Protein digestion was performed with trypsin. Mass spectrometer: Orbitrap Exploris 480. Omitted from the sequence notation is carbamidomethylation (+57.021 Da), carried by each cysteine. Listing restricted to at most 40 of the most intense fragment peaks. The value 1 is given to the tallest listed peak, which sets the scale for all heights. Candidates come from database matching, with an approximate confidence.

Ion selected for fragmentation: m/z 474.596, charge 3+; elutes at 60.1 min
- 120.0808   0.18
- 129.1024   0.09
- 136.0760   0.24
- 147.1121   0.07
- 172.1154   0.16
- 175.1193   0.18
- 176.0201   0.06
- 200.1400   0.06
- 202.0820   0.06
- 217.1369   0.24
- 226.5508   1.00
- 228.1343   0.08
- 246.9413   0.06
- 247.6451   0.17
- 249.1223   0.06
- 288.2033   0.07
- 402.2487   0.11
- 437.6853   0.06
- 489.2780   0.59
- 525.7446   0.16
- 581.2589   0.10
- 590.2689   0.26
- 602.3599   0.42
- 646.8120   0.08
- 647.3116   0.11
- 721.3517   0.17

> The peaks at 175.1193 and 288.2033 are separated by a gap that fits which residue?
The observed gap, 113.0840, agrees with the residue mass of leucine or isoleucine (L/I), 113.0841.

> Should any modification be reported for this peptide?
No.

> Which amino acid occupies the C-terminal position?
Arginine, R.

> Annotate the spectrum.
175.12  y1 +R
288.20  y2 +L
402.25  y3 +N
489.28  y4 +S
602.36  y5 +L
721.35  b6
136.08  Imm-Y

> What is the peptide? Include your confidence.
KNIYSDVLSNLR, 0.99

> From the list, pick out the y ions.
y1, y2, y3, y4 and y5.

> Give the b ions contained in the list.
b6.

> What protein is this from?
Importin N-terminal domain-containing protein (DAEQUDRAFT_727274, A0A165Q6F5, Daedalea quercina), residues 402 to 413 (other genes whose proteins hold it: 1).